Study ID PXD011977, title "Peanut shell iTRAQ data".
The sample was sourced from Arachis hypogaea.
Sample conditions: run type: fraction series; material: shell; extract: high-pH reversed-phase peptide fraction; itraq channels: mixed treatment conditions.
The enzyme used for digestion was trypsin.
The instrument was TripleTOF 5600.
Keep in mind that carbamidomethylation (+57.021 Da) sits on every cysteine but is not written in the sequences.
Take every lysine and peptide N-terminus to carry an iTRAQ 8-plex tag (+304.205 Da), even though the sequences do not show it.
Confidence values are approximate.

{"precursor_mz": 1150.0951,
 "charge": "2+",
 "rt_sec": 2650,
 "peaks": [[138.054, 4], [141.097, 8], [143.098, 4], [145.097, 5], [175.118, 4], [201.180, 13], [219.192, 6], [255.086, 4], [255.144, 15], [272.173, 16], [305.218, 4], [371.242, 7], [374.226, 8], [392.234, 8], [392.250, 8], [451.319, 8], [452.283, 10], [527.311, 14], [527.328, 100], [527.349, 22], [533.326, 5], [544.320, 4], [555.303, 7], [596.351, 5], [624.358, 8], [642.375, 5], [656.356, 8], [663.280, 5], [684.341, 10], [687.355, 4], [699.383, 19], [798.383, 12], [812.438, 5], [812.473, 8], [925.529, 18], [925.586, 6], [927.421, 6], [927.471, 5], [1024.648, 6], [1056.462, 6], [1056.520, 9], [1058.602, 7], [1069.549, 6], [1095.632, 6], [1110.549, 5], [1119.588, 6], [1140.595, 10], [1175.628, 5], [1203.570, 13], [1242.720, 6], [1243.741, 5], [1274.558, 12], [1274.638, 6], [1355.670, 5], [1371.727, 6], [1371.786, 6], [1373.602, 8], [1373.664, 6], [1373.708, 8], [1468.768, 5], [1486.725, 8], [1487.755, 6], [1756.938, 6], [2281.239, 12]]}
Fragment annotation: 527.328 y5 | 699.383 y7 | 925.529 y9 | 272.173 y2 | 255.144 y2-NH3 | 527.311 a2 | 1203.570 b7 | 798.383 b4 | 1140.595 precursor-H2O++ | 684.341 b3 | 812.473 y8 | 1486.725 b10 | 392.250 b1 | 656.356 a3 | 371.242 y3 | 555.303 b2 | 1095.632 y11 | 1373.664 b9 | 1056.462 b6 | 1371.786 y13 | 927.421 b5 | 1242.720 y12 | 175.118 y1
Peptide: SYENEEFAVLLGN(deam)GVVPR selected as M+1
Probability: 90%
Molecular formula: C96[13C]7H160N25[15N]O33
Monoisotopic mass: 2297.1846 Da
Observed mass: 2298.176 Da (M+1 peak)
Order taken from the database: A8-V9, G12-N13, G14-V15